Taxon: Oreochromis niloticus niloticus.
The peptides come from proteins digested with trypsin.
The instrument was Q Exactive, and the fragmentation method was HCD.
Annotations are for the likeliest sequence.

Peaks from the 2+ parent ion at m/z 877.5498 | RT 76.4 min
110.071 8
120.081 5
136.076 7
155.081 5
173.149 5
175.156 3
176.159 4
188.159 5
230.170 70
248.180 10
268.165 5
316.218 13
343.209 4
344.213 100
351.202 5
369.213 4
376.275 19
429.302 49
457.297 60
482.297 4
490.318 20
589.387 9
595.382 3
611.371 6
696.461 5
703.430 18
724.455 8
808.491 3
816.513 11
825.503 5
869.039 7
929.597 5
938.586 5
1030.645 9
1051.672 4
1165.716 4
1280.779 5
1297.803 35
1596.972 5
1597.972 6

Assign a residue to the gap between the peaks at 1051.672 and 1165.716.
The gap equals 114.044 and corresponds to asparagine (N), which has a residue mass of 114.043.

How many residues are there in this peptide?
Residues: 12.

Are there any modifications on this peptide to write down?
Yes, the peptide carries a TMT 6/10/11-plex tag on the N-terminus and a TMT 6/10/11-plex tag on K12.

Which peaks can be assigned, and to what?
y1 at 376.28, y2 at 490.32, y3 at 589.39, y4 at 703.43, y5 at 816.51, y6 at 929.60, y7 at 1030.65, y10 at 1297.80, b1 at 344.21, b2 at 457.30, b4 at 611.37, b5 at 724.46, b6 at 825.50, b7 at 938.59, b8 at 1051.67, b9 at 1165.72, y10-NH3 at 1280.78, a1 at 316.22, a2 at 429.30, a5 at 696.46, precursor-NH3²⁺ at 869.04, internal PG at 155.08, internal IPG at 268.17, internal PGIT at 369.21, internal PGITL at 482.30, internal PGITLL at 595.38, tag ion at 230.17

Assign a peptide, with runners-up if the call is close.
(tmt)-NIPGITLLNVNK(tmt) - 0.99

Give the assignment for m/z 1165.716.
m/z 1165.716 corresponds to b9, i.e. the first 9 residues (NIPGITLLN), charge 1+.

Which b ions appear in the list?
b1, b2, b4, b5, b6, b7, b8 and b9.

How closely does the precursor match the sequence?
Calculated m/z 877.5507 implies an error of -1.0 ppm.

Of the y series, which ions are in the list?
y1, y2, y3, y4, y5, y6, y7 and y10.